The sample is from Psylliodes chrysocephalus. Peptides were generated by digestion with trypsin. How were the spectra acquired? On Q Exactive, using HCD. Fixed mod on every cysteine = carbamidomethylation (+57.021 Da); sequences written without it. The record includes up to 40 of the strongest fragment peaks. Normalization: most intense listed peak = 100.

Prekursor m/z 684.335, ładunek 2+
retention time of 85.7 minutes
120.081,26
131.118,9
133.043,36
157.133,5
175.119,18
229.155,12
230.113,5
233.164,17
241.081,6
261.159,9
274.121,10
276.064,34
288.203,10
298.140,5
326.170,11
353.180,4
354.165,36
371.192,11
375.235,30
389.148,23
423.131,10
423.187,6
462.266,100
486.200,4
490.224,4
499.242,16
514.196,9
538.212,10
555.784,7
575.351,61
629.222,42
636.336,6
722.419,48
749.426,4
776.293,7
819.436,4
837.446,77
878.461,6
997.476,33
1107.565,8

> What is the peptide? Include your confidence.
QELCDFLSSLR
Confidence in the match: secure, 99%

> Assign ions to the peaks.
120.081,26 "imm. F"
131.118,9 "unassigned"
133.043,36 "imm. C(cam)"
157.133,5 "unassigned"
175.119,18 "y(1)"
229.155,12 "unassigned"
230.113,5 "a(2)"
233.164,17 "int FL-28"
241.081,6 "b(2)-17"
261.159,9 "int FL"
274.121,10 "int LC"
276.064,34 "int CD"
288.203,10 "y(2)"
298.140,5 "unassigned"
326.170,11 "unassigned"
353.180,4 "b(3)-18"
354.165,36 "b(3)-17"
371.192,11 "b(3)"
375.235,30 "y(3)"
389.148,23 "int LCD"
423.131,10 "int CDF"
423.187,6 "unassigned"
462.266,100 "y(4)"
486.200,4 "unassigned"
490.224,4 "unassigned"
499.242,16 "y(8)^2"
514.196,9 "b(4)-17"
538.212,10 "unassigned"
555.784,7 "y(9)^2"
575.351,61 "y(5)"
629.222,42 "b(5)-17"
636.336,6 "unassigned"
722.419,48 "y(6)"
749.426,4 "unassigned"
776.293,7 "b(6)-17"
819.436,4 "y(7)-18"
837.446,77 "y(7)"
878.461,6 "unassigned"
997.476,33 "y(8)"
1107.565,8 "unassigned"

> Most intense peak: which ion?
The peak at m/z 462.266 comes from y(4), that is, the last 4 residues (SSLR), charge 1+.

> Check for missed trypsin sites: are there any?
It has none.

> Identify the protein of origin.
Uncharacterized protein (PSYICH_LOCUS2959, A0A9P0G473), residues 174 to 184.

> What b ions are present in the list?
b3.